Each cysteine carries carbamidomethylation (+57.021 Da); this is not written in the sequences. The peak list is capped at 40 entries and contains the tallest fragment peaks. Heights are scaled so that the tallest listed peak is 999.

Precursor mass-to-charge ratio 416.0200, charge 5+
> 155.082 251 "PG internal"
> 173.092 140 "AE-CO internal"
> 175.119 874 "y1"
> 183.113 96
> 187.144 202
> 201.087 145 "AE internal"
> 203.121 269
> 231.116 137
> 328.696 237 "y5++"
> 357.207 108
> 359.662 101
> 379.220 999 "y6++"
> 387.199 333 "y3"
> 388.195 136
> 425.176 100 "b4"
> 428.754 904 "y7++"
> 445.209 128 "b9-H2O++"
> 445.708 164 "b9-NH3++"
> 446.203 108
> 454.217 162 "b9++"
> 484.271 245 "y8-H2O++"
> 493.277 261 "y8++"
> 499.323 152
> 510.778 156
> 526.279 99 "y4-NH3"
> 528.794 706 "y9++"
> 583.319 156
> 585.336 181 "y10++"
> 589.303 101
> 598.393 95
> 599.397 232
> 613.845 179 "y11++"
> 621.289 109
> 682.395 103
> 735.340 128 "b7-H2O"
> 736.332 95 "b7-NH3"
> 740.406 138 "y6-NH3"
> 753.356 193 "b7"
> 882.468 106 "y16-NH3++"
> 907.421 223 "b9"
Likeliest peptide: GTHELTNPGIAEVTIRPDR
P(correct): 90%
Close rivals: none close
Mods: none | Precursor mass error: -5.9 ppm | Backbone bonds with an ion: 11 of 18 | Organism: Homo sapiens | Measured neutral mass: 2075.064 Da | Order not fixed by the main ion series: G1-E4, L5-N7, I15-R16, P17-D18

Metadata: The analysed material came from Homo sapiens. The digesting enzyme was trypsin. The technique used to fragment the peptides was HCD.